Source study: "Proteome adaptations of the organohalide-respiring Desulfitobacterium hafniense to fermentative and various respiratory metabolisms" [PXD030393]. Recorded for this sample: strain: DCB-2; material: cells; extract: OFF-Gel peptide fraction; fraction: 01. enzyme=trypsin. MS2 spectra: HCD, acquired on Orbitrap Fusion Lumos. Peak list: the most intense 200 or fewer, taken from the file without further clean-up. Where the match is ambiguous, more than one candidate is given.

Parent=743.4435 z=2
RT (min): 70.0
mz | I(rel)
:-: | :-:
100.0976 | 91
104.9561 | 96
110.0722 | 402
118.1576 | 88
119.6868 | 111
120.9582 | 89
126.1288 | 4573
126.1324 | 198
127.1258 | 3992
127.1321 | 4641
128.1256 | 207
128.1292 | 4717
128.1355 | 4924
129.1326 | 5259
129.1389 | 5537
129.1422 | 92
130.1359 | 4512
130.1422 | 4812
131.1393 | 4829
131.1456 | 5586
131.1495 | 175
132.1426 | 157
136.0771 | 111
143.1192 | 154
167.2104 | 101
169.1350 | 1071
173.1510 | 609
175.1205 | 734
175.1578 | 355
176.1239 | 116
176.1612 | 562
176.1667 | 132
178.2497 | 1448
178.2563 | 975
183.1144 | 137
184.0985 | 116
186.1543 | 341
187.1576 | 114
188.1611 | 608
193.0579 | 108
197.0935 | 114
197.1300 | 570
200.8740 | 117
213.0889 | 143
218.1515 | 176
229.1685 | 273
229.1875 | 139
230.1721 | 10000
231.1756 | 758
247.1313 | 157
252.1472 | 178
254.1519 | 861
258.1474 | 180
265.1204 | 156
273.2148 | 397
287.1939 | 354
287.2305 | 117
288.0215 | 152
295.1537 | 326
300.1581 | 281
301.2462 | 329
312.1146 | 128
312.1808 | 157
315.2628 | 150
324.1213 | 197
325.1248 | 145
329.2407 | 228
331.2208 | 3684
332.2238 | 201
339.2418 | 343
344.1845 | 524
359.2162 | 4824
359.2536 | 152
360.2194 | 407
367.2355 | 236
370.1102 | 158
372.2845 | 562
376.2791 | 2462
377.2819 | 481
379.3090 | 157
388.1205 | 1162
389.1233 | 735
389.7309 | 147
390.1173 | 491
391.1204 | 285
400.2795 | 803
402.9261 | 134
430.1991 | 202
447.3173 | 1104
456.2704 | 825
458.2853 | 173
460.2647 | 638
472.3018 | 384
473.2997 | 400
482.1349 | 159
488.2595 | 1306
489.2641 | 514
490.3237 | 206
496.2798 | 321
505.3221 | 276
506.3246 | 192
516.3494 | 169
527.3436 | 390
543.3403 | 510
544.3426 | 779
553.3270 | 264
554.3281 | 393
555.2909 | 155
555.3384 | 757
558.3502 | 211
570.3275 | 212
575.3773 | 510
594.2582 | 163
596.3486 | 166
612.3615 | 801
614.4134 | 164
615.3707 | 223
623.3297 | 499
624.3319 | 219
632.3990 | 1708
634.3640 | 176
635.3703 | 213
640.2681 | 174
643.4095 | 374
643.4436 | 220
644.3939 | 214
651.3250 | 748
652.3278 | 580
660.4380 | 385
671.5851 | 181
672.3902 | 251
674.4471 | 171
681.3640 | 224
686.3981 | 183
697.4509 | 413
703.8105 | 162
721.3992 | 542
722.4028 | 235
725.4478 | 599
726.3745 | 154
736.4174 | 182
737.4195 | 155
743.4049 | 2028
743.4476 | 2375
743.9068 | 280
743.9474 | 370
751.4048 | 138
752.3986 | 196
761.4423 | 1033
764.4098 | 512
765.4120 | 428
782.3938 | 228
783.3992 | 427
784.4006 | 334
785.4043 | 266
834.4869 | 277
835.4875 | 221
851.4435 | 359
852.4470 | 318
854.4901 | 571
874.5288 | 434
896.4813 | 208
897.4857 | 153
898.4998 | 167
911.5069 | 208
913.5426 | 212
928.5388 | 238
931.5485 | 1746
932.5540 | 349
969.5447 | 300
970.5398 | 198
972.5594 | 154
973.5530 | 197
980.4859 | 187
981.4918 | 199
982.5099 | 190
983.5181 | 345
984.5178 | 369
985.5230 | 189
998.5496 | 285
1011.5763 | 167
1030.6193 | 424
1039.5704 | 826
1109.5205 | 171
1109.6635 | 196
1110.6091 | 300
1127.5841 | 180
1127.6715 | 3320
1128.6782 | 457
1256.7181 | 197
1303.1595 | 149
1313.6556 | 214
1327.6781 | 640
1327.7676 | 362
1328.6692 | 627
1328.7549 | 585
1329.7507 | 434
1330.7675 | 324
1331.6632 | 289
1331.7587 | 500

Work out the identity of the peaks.
| m/z | ion |
|---|---|
| 376.2791 | y1 +K[+229.1629] |
| 447.3173 | y2 +A |
| 575.3773 | y3 +Q |
| 632.3990 | y4 +G |
| 761.4423 | y5 +E |
| 874.5288 | y6 +L |
| 931.5485 | y7 +G |
| 1030.6193 | y8 +V |
| 1127.6715 | y9 +P |
| 359.2162 | b1 +[+229.1629]-E |
| 456.2704 | b2 +P |
| 555.3384 | b3 +V |
| 612.3615 | b4 +G |
| 725.4478 | b5 +L |
| 854.4901 | b6 +E |
| 911.5069 | b7 +G |
| 1039.5704 | b8 +Q |
| 1110.6091 | b9 +A |
| 359.2536 | y1-17 |
| 558.3502 | y3-17 |
| 615.3707 | y4-17 |
| 913.5426 | y7-18 |
| 1109.6635 | y9-18 |
| 331.2208 | a1 |
| 527.3436 | a3 |
| 697.4509 | a5 |
| 1011.5763 | a8 |
| 743.4476 | precursor^2 |
| 254.1519 | internal-PVG |
| 300.1581 | internal-GLE |
| 367.2355 | internal-PVGL |
| 496.2798 | internal-PVGLE |
| 230.1721 | tag ion |
| 126.1288 | reporter ion |
| 126.1324 | reporter ion |
| 127.1258 | reporter ion |
| 127.1321 | reporter ion |
| 128.1256 | reporter ion |
| 128.1292 | reporter ion |
| 128.1355 | reporter ion |
| 129.1326 | reporter ion |
| 129.1389 | reporter ion |
| 129.1422 | reporter ion |
| 130.1359 | reporter ion |
| 130.1422 | reporter ion |
| 131.1393 | reporter ion |
| 131.1456 | reporter ion |
| 131.1495 | reporter ion |
| 132.1426 | reporter ion M+1 |
| 231.1756 | tag ion M+1 |
| 332.2238 | a1 M+1 |
| 360.2194 | b1 M+1 |
| 377.2819 | y1 M+1 |
| 743.9474 | precursor^2 M+1 |
| 932.5540 | y7 M+1 |
| 1128.6782 | y9 M+1 |

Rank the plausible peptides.
[+229.1629]-EPVGLEGQAK[+229.1629] (confidence 0.99)
Further peaks fit a co-eluting peptide: [+229.1629]-EEYLSEEK[+229.1629] (2+), giving b2 488.2595, y2 505.3221, y3 634.3640, b3 651.3250, y4 721.3992, b4 764.4098, y5 834.4869, b5 851.4435, b6 980.4859